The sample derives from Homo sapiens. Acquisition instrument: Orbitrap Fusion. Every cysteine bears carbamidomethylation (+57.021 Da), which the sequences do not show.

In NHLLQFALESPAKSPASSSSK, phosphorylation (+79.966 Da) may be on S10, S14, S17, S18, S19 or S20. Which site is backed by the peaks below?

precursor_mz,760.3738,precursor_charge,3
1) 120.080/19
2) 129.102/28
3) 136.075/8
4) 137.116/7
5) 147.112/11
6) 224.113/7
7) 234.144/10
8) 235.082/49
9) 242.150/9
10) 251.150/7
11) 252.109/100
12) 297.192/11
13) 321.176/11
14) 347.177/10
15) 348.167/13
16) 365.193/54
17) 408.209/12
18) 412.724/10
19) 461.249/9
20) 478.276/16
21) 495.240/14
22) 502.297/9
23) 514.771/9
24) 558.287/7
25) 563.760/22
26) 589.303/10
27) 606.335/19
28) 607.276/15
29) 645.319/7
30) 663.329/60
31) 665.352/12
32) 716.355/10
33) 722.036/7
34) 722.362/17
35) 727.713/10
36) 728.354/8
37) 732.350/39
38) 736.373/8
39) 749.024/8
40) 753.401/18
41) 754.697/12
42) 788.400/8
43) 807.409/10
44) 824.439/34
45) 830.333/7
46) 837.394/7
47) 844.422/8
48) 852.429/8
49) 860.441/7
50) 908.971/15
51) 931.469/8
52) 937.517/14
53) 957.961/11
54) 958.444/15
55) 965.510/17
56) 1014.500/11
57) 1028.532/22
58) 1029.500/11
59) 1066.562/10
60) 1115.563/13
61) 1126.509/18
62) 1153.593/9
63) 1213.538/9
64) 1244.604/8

The modified residue is S14: NHLLQFALESPAKS[+79.9663]PASSSSK. A modification at S14 accounts for y5 at 495.240 and y7 at 663.329, whereas one at S17 does not. A fit to y11++ at 563.760, y11 at 1126.509 and b10 at 1153.593 is obtained with S14 and not with S10. Take y4 at 408.209, y5 at 495.240 and y7 at 663.329: this evidence fits S14 and not S18.

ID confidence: 0.99
Explained peaks: 147.112 -> y1, 234.144 -> y2, 321.176 -> y3, 408.209 -> y4, 495.240 -> y5, 663.329 -> y7, 830.333 -> y8, 1126.509 -> y11, 563.760 -> y11++, 1213.538 -> y12, 607.276 -> y12++, 837.394 -> y16++, 957.961 -> y18++, 1014.500 -> y19++, 722.362 -> y20+++, 252.109 -> b2, 365.193 -> b3, 478.276 -> b4, 606.335 -> b5, 753.401 -> b6, 824.439 -> b7, 412.724 -> b7++, 937.517 -> b8, 1066.562 -> b9, 1153.593 -> b10, 129.102 -> y1-H2O, 645.319 -> y7-H2O, 732.350 -> y8-H3PO4, 860.441 -> y9-H3PO4, 1028.532 -> y11-H3PO4, 514.771 -> y11-H3PO4++, 1115.563 -> y12-H3PO4, 558.287 -> y12-H3PO4++, 1244.604 -> y13-H3PO4, 788.400 -> y16-H3PO4++, 852.429 -> y17-H3PO4++, 908.971 -> y18-H3PO4++, 965.510 -> y19-H3PO4++, 235.082 -> b2-NH3, 348.167 -> b3-NH3, 461.249 -> b4-NH3, 589.303 -> b5-NH3, 736.373 -> b6-NH3, 807.409 -> b7-NH3, 224.113 -> a2, 727.713 -> p-H3PO4+++, 754.697 -> p-NH3+++, 242.150 -> internal-LQ, 251.150 -> internal-HL, 297.192 -> internal-PAK, 347.177 -> internal-QFA, 502.297 -> internal-LLQF, 120.080 -> imm. F